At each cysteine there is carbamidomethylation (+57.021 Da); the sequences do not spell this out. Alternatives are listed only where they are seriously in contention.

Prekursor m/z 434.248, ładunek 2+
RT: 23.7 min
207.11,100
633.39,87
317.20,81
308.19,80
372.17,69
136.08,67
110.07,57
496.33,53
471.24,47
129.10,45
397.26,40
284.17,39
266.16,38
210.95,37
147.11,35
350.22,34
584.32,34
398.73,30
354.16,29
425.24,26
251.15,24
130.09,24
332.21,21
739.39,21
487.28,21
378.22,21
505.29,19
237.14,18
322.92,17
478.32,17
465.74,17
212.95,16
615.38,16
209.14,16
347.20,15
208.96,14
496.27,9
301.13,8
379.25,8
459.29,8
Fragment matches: y1 147.11, y2 284.17, y3 397.26, y4 496.33, y5 633.39, y5++ 317.20, y6++ 398.73, b3 372.17, b4 471.24, b5 584.32, y1-H2O 129.10, y1-NH3 130.09, y2-H2O 266.16, y3-H2O 379.25, y4-H2O 478.32, b3-H2O 354.16, a2 207.11, prec-H2O++ 425.24, internal HV-CO 209.14, internal HV 237.14, internal LH 251.15, internal YH 301.13, internal HVL 350.22, internal HVLH 487.28, Imm-H 110.07, Imm-Y 136.08
Possible identities:
1. AYHVLHK (very high, 99%)
Modified residues: none; Formula: C41H62N12O9; Share of listed intensity explained: 77%; Neutral mass: 866.481 Da; Residues the ladder does not order: none

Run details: Sample from Homo sapiens. These are HCD spectra.